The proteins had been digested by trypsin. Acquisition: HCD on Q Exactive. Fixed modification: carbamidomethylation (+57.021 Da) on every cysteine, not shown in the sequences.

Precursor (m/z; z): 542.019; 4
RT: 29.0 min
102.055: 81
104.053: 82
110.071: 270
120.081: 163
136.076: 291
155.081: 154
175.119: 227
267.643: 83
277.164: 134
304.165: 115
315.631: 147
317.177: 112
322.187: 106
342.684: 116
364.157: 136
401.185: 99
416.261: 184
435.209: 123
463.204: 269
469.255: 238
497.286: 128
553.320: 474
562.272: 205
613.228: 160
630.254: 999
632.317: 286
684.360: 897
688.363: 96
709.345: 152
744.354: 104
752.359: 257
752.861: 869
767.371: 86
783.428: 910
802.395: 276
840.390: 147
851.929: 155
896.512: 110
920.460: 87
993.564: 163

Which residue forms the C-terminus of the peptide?
The residue is arginine (R).

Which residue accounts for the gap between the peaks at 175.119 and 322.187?
Observed difference: 147.068. Matching residue: phenylalanine (F). Residue mass: 147.068.

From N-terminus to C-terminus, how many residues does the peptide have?
18 residues long.

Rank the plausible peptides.
STHHVVSGLRENSEYFFR - 0.99

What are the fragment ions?
102.055: imm. E
110.071: imm. H
120.081: imm. F
136.076: imm. Y
175.119: y1
322.187: y2
435.209: a4
463.204: b4
469.255: y3
562.272: b5
632.317: y4
709.345: y11(2+)
744.354: y12-NH3(2+)
752.861: y12(2+)
767.371: b14(2+)
802.395: y13(2+)
840.390: b15-NH3(2+)
851.929: y14(2+)
920.460: y15(2+)

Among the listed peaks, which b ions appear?
b4, b5 and b14.

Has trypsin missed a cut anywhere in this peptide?
Total missed: 1 (after R10).

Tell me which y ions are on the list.
y1, y2, y3, y4, y11, y12, y13, y14 and y15.